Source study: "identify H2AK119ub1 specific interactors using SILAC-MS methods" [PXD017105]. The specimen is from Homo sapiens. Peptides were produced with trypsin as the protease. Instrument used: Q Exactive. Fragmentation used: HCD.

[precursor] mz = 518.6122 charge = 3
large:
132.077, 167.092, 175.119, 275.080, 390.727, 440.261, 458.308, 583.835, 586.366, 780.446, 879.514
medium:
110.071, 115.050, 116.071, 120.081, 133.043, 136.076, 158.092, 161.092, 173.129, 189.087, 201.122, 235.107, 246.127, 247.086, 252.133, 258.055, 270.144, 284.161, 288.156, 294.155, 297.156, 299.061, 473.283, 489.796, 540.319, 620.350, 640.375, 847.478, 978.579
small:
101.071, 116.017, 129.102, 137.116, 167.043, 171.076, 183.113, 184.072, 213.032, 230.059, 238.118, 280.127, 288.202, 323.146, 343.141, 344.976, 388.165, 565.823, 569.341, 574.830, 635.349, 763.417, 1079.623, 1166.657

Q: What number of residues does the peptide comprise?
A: Residues: 13.

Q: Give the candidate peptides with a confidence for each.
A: NC[Carbamidomethyl]ISTVVH[Carbamidomethyl]QGLIR
Confidence: 0.90

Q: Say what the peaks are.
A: 175.119 y1; 288.202 y2; 458.308 y4; 586.366 y5; 780.446 y6; 390.727 y6^2; 879.514 y7; 440.261 y7^2; 978.579 y8; 489.796 y8^2; 1079.623 y9; 540.319 y9^2; 1166.657 y10; 583.835 y10^2; 640.375 y11^2; 275.080 b2; 388.165 b3; 158.092 y1-17; 569.341 y5-17; 763.417 y6-17; 574.830 y10-18^2; 258.055 b2-17; 247.086 a2; 161.092 internal ST-28; 171.076 internal ST-18; 173.129 internal IS-28; 183.113 internal IS-18; 189.087 internal ST; 201.122 internal IS; 270.144 internal STV-18; 288.156 internal STV; 294.155 internal VH[Carbamidomethyl]; 323.146 internal H[Carbamidomethyl]Q; 101.071 imm. Q; 110.071 imm. H; 133.043 imm. C(cam)

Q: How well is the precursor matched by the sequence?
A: The error is +0.2 ppm relative to the theoretical m/z of 518.6121.

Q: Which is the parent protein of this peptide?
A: DNA-dependent protein kinase catalytic subunit (PRKDC, P78527), residues 477 to 489.

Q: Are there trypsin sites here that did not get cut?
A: Missed cleavages: none.

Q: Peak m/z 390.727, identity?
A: What appears at m/z 390.727 is y6^2, namely the last 6 residues (HQGLIR), charge 2+.